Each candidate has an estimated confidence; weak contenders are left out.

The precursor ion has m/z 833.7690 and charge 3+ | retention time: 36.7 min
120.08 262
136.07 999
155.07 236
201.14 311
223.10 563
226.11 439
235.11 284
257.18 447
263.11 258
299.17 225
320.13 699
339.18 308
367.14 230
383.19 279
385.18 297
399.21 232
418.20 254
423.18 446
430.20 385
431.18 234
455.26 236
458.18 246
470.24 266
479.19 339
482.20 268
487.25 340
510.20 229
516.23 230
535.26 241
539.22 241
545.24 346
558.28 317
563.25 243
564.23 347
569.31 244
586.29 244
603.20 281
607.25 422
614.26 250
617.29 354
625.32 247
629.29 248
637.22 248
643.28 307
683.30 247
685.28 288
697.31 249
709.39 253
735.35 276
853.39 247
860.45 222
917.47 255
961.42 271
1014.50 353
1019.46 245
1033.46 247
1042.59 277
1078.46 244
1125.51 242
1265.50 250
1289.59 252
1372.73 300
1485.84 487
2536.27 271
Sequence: KMRMATPLLMQALPMGALPQGPM(ox) - 0.90
Modifications: oxidation on M23 | Precursor error: +5.9 ppm | Bond coverage: 6 of 22 | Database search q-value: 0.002 | Species: Homo sapiens | Order taken from the database: K1-L9, M10-A12, P14-L18, P19-Q20, P22-M23
Matched peaks: y2 (263.11) | y3 (320.13) | y5 (545.24) | b9 (1042.59) | b12 (1372.73) | b13 (1485.84)

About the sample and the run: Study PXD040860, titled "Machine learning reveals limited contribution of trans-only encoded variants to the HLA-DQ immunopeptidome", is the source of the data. The specimen is from Homo sapiens. Experimental condition: run type: fraction series; strain: IHW09023; material: HLA-homozygous B lymphoblastoid cells; medium: RPMI with 15% fetal bovine serum and sodium pyruvate; extract: HLA-DQ-bound peptides (SPVL3 antibody affinity eluate); fraction: RP-HPLC fraction 27. Prep note: protease digestion skipped. Instrument for these spectra: TripleTOF 5600.